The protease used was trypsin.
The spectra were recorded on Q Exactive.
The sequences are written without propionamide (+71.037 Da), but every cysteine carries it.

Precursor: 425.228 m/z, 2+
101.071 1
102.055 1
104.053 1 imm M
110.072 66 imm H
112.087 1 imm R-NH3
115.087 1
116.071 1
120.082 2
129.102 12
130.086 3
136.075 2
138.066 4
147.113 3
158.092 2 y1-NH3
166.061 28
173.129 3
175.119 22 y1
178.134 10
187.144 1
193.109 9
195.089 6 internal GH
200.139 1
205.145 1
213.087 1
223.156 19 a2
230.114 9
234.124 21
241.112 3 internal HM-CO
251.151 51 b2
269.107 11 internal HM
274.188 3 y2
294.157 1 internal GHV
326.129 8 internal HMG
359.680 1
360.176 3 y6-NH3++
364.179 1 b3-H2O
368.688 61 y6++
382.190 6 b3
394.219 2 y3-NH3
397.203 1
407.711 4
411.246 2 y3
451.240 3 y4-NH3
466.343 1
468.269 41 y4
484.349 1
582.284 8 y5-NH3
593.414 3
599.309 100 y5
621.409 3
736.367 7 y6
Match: LHMGHVR (99%)
Precursor neutral mass: 848.441 Da